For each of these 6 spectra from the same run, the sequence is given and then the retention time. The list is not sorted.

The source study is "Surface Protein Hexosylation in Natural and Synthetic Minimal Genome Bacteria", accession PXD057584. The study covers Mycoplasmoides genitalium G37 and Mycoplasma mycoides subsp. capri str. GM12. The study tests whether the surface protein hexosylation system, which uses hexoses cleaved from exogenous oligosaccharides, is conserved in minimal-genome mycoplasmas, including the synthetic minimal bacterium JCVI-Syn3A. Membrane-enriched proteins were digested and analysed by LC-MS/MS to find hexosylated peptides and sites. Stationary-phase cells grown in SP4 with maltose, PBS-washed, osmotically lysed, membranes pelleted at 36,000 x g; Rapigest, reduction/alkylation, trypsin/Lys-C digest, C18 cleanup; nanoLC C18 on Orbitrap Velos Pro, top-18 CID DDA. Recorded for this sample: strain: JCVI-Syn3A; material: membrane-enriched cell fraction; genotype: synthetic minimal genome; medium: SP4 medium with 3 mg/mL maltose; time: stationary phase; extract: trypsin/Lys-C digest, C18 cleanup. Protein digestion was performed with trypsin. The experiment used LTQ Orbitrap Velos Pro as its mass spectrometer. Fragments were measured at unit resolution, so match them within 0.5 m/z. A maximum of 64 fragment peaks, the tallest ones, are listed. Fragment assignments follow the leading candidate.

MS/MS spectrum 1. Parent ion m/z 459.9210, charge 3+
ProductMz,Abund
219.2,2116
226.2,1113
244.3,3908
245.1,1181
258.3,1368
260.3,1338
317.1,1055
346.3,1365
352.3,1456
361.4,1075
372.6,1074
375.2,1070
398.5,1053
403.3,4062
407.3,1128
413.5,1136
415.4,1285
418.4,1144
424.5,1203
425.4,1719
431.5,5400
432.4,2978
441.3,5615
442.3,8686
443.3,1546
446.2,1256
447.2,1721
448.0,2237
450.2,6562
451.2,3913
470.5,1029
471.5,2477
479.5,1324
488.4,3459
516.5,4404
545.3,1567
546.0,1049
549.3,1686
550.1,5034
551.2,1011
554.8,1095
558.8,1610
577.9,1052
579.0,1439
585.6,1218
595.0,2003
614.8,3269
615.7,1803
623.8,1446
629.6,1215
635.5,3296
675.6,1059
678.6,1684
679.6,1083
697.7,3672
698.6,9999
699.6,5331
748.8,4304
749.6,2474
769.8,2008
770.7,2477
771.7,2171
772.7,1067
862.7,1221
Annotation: [(403.3, "y3"), (516.5, "y4"), (629.6, "y5"), (488.4, "b9++"), (546.0, "b10++")]
Sequence: HPNATIDLIDLR - 0.95
RT: 37.9 min

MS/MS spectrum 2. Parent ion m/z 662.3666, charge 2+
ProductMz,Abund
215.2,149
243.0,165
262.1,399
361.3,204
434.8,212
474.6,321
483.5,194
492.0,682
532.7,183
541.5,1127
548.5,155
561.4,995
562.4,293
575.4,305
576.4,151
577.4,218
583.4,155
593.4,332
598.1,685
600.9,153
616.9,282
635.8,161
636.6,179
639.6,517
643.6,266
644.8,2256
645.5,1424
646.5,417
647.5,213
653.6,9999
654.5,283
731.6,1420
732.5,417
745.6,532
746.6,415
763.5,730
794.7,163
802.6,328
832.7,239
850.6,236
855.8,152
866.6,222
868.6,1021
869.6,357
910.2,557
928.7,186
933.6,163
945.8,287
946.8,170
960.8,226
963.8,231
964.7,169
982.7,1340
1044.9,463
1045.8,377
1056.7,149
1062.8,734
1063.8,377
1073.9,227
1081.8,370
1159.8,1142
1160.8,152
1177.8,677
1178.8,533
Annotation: [(262.1, "y2"), (361.3, "y3"), (474.6, "y4"), (561.4, "y5"), (731.6, "y7"), (868.6, "y8"), (982.7, "y9"), (492.0, "y9++"), (1081.8, "y10"), (541.5, "y10++"), (598.1, "y11++"), (593.4, "b5"), (763.5, "b7"), (963.8, "b9"), (1062.8, "b10"), (643.6, "y6-NH3"), (575.4, "b5-H2O"), (745.6, "b7-H2O"), (832.7, "b8-H2O"), (1159.8, "b11-H2O"), (653.6, "parent-H2O++"), (562.4, "y5 iso1"), (732.5, "y7 iso1"), (869.6, "y8 iso1")]
Sequence: ELVNHAVSLVDK - 0.99
RT: 33.2 min

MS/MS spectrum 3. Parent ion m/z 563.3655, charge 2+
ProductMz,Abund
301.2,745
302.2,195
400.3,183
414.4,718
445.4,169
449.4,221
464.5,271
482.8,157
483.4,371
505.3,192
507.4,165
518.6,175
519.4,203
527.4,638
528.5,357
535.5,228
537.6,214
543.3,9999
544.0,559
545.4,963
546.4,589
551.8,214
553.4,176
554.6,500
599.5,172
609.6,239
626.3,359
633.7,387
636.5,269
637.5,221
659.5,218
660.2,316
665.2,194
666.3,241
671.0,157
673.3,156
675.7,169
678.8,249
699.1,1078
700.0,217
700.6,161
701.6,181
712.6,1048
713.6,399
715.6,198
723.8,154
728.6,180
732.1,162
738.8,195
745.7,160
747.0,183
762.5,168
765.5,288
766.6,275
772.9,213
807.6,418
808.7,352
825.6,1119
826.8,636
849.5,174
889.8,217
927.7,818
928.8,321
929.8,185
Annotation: [(301.2, "y3"), (414.4, "y4"), (527.4, "y5"), (927.7, "y9"), (464.5, "y9++"), (712.6, "b7"), (825.6, "b8"), (807.6, "b8-H2O"), (713.6, "b7 iso1"), (826.8, "b8 iso1"), (928.8, "y9 iso1")]
Sequence: VVISTVLIPGK - 0.98
RT: 37.6 min

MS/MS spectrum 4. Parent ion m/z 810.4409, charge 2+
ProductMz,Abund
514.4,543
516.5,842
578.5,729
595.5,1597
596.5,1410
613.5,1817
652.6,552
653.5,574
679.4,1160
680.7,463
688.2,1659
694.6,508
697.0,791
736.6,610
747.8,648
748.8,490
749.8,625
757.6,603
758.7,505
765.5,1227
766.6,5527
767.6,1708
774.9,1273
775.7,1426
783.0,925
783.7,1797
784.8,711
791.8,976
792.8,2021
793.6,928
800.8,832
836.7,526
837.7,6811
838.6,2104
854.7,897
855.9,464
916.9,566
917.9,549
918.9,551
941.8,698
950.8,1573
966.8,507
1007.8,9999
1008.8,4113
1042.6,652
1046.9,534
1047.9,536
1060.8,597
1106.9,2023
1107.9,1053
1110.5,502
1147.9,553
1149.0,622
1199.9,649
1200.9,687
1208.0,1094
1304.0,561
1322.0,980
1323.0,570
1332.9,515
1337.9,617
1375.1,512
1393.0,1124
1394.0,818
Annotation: [(516.5, "y4"), (679.4, "y5"), (766.6, "y6"), (837.7, "y7"), (950.8, "y8"), (1007.8, "y9"), (1106.9, "y10"), (1208.0, "y11"), (1322.0, "y12"), (1393.0, "y13"), (514.4, "b5"), (613.5, "b6"), (783.7, "b8"), (854.7, "b9"), (941.8, "b10"), (1332.9, "b13"), (749.8, "y6-NH3"), (1304.0, "y12-H2O"), (1375.1, "y13-H2O"), (688.2, "y13-H2O++"), (595.5, "b6-H2O"), (652.6, "b7-H2O"), (653.5, "b7-NH3"), (765.5, "b8-H2O"), (836.7, "b9-H2O"), (767.6, "y6 iso1"), (784.8, "b8 iso1"), (838.6, "y7 iso1"), (855.9, "b9 iso1"), (1008.8, "y9 iso1"), (1107.9, "y10 iso1"), (1323.0, "y12 iso1"), (1394.0, "y13 iso1")]
Sequence: NIANTVGIASYEVLR - 0.99
RT: 39.8 min

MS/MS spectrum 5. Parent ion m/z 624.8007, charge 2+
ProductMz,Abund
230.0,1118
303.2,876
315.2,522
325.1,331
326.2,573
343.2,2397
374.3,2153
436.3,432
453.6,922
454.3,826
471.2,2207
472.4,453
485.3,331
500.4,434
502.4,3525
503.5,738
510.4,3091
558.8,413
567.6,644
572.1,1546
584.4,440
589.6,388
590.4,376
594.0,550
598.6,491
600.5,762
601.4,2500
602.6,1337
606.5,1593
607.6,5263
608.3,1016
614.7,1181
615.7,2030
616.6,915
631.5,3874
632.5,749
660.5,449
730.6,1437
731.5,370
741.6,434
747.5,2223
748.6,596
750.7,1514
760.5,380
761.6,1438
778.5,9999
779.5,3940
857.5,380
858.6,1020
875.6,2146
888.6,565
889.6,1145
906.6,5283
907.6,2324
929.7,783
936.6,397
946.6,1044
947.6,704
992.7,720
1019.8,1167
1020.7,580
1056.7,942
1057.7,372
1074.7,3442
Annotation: [(303.2, "y2"), (374.3, "y3"), (502.4, "y4"), (631.5, "y5"), (778.5, "y6"), (906.6, "y7"), (1019.8, "y8"), (510.4, "y8++"), (567.6, "y9++"), (343.2, "b3"), (471.2, "b4"), (747.5, "b6"), (875.6, "b7"), (946.6, "b8"), (1074.7, "b9"), (485.3, "y4-NH3"), (760.5, "y6-H2O"), (761.6, "y6-NH3"), (888.6, "y7-H2O"), (889.6, "y7-NH3"), (326.2, "b3-NH3"), (600.5, "b5-H2O"), (601.4, "b5-NH3"), (857.5, "b7-H2O"), (858.6, "b7-NH3"), (929.7, "b8-NH3"), (1056.7, "b9-H2O"), (315.2, "a3"), (472.4, "b4 iso1"), (503.5, "y4 iso1"), (632.5, "y5 iso1"), (748.6, "b6 iso1"), (779.5, "y6 iso1"), (907.6, "y7 iso1"), (947.6, "b8 iso1"), (1020.7, "y8 iso1")]
Sequence: DNLQFEQAQR - 0.99
RT: 30.4 min

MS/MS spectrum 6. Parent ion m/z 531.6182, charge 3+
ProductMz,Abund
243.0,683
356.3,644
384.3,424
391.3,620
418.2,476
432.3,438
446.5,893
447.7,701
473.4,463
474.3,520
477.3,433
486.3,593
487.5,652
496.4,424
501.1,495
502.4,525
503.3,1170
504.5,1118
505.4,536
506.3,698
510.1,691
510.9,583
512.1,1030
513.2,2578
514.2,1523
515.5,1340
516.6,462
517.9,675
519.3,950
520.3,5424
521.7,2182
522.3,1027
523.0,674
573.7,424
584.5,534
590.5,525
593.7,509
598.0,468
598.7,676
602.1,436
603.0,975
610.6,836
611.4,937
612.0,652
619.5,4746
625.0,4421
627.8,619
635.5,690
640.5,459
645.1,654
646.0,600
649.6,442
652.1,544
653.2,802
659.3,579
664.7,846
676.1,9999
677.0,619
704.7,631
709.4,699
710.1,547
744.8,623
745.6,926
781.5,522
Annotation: [(781.5, "y6"), (619.5, "y10++"), (676.1, "y11++"), (243.0, "b2"), (356.3, "b3"), (653.2, "b11++"), (520.3, "y4-H2O"), (519.3, "b9-H2O++")]
Sequence: NQIDDIINEIHLR - 0.95
RT: 41.9 min